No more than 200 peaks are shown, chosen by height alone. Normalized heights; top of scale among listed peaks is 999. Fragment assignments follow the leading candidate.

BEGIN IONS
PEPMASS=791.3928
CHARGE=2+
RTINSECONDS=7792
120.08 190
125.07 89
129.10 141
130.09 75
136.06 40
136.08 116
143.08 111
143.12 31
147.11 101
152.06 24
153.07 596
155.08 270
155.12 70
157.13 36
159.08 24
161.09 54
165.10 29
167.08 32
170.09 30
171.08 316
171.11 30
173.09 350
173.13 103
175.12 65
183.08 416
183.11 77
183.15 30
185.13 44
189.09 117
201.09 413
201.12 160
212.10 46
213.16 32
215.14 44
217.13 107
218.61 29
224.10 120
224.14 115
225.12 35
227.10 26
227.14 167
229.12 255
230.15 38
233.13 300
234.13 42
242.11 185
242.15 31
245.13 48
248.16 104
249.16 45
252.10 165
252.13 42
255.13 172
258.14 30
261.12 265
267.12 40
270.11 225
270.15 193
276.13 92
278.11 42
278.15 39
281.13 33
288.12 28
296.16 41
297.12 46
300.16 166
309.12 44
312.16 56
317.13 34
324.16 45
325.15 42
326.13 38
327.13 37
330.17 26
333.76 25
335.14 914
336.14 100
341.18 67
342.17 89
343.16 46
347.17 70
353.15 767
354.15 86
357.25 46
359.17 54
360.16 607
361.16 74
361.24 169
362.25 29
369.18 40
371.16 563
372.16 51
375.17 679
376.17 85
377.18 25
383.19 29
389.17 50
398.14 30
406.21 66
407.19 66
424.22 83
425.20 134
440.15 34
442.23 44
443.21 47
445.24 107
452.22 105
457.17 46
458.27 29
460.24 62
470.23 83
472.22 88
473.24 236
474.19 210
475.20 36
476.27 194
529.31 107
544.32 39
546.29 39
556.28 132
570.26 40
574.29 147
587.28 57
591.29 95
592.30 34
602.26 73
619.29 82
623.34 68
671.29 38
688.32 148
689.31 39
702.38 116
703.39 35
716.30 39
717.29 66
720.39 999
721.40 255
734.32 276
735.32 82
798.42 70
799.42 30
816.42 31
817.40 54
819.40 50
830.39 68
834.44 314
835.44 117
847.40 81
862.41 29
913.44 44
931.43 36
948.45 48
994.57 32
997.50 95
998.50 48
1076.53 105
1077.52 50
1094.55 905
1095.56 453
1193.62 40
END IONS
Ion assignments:
* 147.11 = y1
* 248.16 = y2
* 361.24 = y3
* 476.27 = y4
* 623.34 = y5
* 720.39 = y6
* 834.44 = y7
* 997.50 = y8
* 1094.55 = y9
* 1193.62 = y10
* 201.09 = b2
* 288.12 = b3
* 389.17 = b4
* 129.10 = y1-H2O
* 130.09 = y1-NH3
* 230.15 = y2-H2O
* 458.27 = y4-H2O
* 702.38 = y6-H2O
* 817.40 = y7-NH3
* 183.08 = b2-H2O
* 270.11 = b3-H2O
* 371.16 = b4-H2O
* 470.23 = b5-H2O
* 173.09 = a2
* 359.17 = NPF internal
* 360.16 = PFD internal
* 375.17 = PYN internal
* 472.22 = PYNP internal
* 473.24 = PFDL internal
* 574.29 = PFDLT internal
* 619.29 = PYNPF internal
* 734.32 = PYNPFD internal
* 120.08 = immonium F
* 136.08 = immonium Y
* 361.16 = PFD internal isotope
* 362.25 = y3 isotope
* 372.16 = b4-H2O isotope
* 376.17 = PYN internal isotope
* 721.40 = y6 isotope
* 735.32 = PYNPFD internal isotope
* 835.44 = y7 isotope
* 998.50 = y8 isotope
* 1095.56 = y9 isotope
Interpretation: EASTVPYNPFDLTK
Certainty: 99%
Calculated monoisotopic mass: 1580.7722 Da | Bond coverage: 12 of 13 | Stretches of unproven order: E1-A2

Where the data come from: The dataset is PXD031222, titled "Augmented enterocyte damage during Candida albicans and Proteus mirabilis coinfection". Organisms in this study: Candida albicans and Proteus mirabilis HI4320. Sample conditions: strain: HI4320; medium: KBM cell culture medium; treatment: none (unconditioned medium); time: 5 h. Proteolysis was carried out with trypsin. Instrument = Q Exactive HF.